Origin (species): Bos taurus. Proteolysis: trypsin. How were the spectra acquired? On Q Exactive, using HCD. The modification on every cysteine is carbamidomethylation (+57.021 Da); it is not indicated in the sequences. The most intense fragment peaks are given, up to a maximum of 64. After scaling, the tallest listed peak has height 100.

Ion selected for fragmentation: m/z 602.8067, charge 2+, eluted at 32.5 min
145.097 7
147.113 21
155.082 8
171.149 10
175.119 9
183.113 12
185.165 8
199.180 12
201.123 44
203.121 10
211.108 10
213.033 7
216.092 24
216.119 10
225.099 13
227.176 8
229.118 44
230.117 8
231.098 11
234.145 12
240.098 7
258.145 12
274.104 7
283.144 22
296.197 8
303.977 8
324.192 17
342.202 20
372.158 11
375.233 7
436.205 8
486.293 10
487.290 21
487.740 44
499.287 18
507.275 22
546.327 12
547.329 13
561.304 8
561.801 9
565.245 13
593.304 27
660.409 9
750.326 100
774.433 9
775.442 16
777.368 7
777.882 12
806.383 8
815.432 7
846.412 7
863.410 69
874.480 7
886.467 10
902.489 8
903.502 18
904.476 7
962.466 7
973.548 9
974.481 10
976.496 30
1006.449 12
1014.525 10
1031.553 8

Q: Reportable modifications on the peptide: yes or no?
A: Modifications to report: none.

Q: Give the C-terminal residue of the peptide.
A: Lysine, symbol K.

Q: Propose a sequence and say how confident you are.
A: {"EVILGQESDSK": "very high, 99%"}

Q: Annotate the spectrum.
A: {"y1 +K": 147.113, "y2 +S": 234.145, "y4 +SD": 436.205, "y5 +E": 565.245, "y7 +GQ": 750.326, "y8 +L": 863.410, "y9 +I": 976.496, "b2 +EV": 229.118, "b3 +I": 342.202, "b2-H2O": 211.108, "b3-H2O": 324.192, "a2": 201.123}

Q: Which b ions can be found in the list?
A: b2 and b3.